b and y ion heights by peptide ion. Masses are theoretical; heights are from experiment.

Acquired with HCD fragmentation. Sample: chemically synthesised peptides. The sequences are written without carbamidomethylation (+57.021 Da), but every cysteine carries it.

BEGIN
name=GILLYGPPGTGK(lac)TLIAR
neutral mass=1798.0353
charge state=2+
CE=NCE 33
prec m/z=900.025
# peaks
m/z=171.113, I=142 b2
m/z=175.119, I=48 y1
m/z=246.156, I=50 y2
m/z=284.197, I=513 b3
m/z=359.240, I=73 y3
m/z=397.281, I=82 b4
m/z=472.324, I=17 y4
m/z=543.319, I=127 y10^2
m/z=560.344, I=10 b5
m/z=573.372, I=32 y5
m/z=591.846, I=699 y11^2
m/z=617.366, I=9 b6
m/z=620.356, I=49 y12^2
m/z=701.888, I=6 y13^2
m/z=758.430, I=4 y14^2
m/z=773.488, I=16 y6
m/z=830.509, I=82 y7
m/z=931.557, I=41 y8
m/z=969.540, I=4 b10
m/z=988.579, I=83 y9
m/z=1085.631, I=346 y10
m/z=1182.684, I=666 y11
m/z=1239.706, I=1000 y12
m/z=1402.769, I=490 y13
m/z=1515.853, I=72 y14
m/z=1628.937, I=7 y15
END

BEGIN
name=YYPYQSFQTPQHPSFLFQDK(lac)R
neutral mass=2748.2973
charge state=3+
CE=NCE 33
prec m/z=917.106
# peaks
m/z=175.119, I=136 y1
m/z=327.134, I=104 b2
m/z=375.235, I=586 y2
m/z=424.187, I=36 b3
m/z=605.317, I=28 y9^2
m/z=618.321, I=60 y4
m/z=673.846, I=68 y10^2
m/z=765.389, I=355 y5
m/z=786.402, I=225 y12^2
m/z=836.926, I=106 y13^2
m/z=878.473, I=120 y6
m/z=900.955, I=49 y14^2
m/z=974.489, I=61 y15^2
m/z=1018.005, I=158 y16^2
m/z=1025.542, I=84 y7
m/z=1082.035, I=101 y17^2
m/z=1112.573, I=146 y8
m/z=1163.566, I=72 y18^2
m/z=1209.626, I=1000 y9
m/z=1212.093, I=79 y19^2
m/z=1346.685, I=154 y10
m/z=1571.797, I=227 y12
m/z=1672.844, I=32 y13
END

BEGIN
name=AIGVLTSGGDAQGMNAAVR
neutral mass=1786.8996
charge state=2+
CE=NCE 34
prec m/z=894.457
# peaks
m/z=175.119, I=339 y1
m/z=185.128, I=247 b2
m/z=242.150, I=568 b3
m/z=274.187, I=52 y2
m/z=341.218, I=334 b4
m/z=345.224, I=63 y3
m/z=416.262, I=60 y4
m/z=454.302, I=36 b5
m/z=530.305, I=106 y5
m/z=555.350, I=13 b6
m/z=661.345, I=48 y6
m/z=718.366, I=291 y7
m/z=846.425, I=172 y8
m/z=917.462, I=510 y9
m/z=1032.489, I=119 y10
m/z=1089.511, I=246 y11
m/z=1146.532, I=612 y12
m/z=1233.564, I=868 y13
m/z=1334.612, I=1000 y14
m/z=1447.696, I=567 y15
m/z=1546.764, I=16 y16
m/z=1603.786, I=69 y17
END

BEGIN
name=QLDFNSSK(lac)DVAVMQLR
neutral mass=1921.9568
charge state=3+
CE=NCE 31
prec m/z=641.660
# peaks
m/z=175.119, I=284 y1
m/z=242.150, I=886 b2
m/z=274.155, I=38 y4^2
m/z=288.203, I=63 y2
m/z=323.689, I=6 y5^2
m/z=357.177, I=106 b3
m/z=416.262, I=245 y3
m/z=466.255, I=3 y8^2
m/z=504.245, I=208 b4
m/z=547.302, I=515 y4
m/z=554.251, I=66 b9^2
m/z=618.288, I=53 b5
m/z=639.304, I=85 b11^2
m/z=646.370, I=472 y5
m/z=705.320, I=91 b6
m/z=717.408, I=1000 y6
m/z=754.359, I=6 b13^2
m/z=792.352, I=60 b7
m/z=816.476, I=168 y7
m/z=931.503, I=417 y8
m/z=992.468, I=70 b8
m/z=1107.495, I=98 b9
m/z=1131.619, I=22 y9
m/z=1206.564, I=4 b10
m/z=1305.683, I=9 y11
END

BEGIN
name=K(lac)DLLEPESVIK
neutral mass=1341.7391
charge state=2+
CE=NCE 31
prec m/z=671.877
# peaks
m/z=147.113, I=47 y1
m/z=260.197, I=8 y2
m/z=316.150, I=37 b2
m/z=429.234, I=33 b3
m/z=446.297, I=5 y4
m/z=542.318, I=6 b4
m/z=575.340, I=14 y5
m/z=672.393, I=1000 y6
m/z=768.414, I=4 b6
m/z=801.435, I=19 y7
m/z=897.456, I=1 b7
m/z=914.519, I=6 y8
m/z=984.488, I=1 b8
m/z=1027.603, I=7 y9
m/z=1083.557, I=2 b9
m/z=1142.630, I=10 y10
END